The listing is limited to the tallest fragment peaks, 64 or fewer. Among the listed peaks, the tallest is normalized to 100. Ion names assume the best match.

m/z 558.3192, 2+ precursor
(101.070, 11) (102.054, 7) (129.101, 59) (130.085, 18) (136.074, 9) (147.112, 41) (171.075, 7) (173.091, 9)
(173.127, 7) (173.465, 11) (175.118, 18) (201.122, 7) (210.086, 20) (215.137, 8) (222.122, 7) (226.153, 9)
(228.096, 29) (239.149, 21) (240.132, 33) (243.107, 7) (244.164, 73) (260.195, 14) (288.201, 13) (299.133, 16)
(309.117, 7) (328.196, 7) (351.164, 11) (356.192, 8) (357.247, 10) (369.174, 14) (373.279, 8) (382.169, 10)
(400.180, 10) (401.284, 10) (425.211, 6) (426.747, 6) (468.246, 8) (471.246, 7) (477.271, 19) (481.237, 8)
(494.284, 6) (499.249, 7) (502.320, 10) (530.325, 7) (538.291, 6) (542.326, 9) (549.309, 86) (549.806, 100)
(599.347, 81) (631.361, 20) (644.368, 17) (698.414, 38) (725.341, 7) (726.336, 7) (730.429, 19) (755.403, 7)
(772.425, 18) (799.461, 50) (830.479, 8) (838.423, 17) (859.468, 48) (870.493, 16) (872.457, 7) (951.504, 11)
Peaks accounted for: y1 +K = 147.112, y2 +I = 260.195, y3 +L = 373.279, y4 +E = 502.320, y5 +E = 631.361, y6 +V = 730.429, y7 +E = 859.468, y8^2+ +K = 494.284, y1-H2O = 129.101, y1-NH3 = 130.085, b2-H2O = 239.149, b2-NH3 = 240.132, b3-NH3 = 369.174, b4-NH3 = 468.246, b6-H2O = 725.341, b7-H2O = 838.423, b8-H2O = 951.504, a1 = 101.070, precursor-H2O^2+ = 549.309, precursor-NH3^2+ = 549.806, imm. E = 102.054
Candidate sequences:
1. QKEVEELIK - 99%
PTMs: none; Elemental formula: C49H86N12O17; Cleavages seen: 8 of 8; Residues the ladder does not order: none
Probable co-eluting peptide: GSTATVGGGALPK/2 at m/z 558.31, with y2 = 244.164, y3 = 357.247, y6 = 542.326, y7 = 599.347, y8 = 698.414, y9 = 799.461, y10 = 870.493

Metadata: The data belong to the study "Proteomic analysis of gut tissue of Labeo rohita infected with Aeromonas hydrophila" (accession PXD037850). Taxonomy: Labeo rohita. Proteomic comparison of intestine tissue of Labeo rohita (rohu) infected with Aeromonas hydrophila versus PBS-injected controls, sampled 48 hours after challenge. Label-free discovery proteomics on four pooled samples per group, with targeted SRM validation. Recorded for this sample: material: intestine tissue; treatment: vehicle (PBS injection); time: 48 hours post infection. The digest was prepared with trypsin. Fragmentation: HCD; instrument: Orbitrap Fusion.